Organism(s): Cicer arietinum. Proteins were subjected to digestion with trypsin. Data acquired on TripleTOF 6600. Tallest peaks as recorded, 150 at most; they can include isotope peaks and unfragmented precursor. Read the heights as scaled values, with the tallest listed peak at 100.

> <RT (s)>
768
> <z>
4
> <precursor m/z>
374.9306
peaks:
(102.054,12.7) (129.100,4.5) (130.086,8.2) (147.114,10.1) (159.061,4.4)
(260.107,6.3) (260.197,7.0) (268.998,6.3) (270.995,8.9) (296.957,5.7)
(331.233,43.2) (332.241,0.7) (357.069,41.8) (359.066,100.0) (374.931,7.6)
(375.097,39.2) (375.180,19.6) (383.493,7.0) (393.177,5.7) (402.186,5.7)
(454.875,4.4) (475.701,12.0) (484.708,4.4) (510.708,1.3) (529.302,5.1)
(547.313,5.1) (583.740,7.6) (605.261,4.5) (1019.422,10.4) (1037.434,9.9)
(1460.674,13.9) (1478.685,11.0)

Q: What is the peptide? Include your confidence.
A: VC[Carbamidomethyl]HAHPTM[Oxidation]SEAIK
Conf.: high, 99%

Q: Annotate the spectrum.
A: imm E at 102.054, y1-NH3 at 130.086, y1 at 147.114, b2 at 260.107, y2 at 260.197, y3 at 331.233, parent^4 at 374.931, b7-H2O^2 at 393.177, b7^2 at 402.186, b8^2 at 475.701, y5-H2O at 529.302, y5 at 547.313, b10^2 at 583.740, b5 at 605.261, b9-H2O at 1019.422, b9 at 1037.434

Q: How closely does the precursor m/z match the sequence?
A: The theoretical m/z is 374.9301, which gives an error of +1.4 ppm.

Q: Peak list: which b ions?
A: b2, b5, b7, b8, b9 and b10.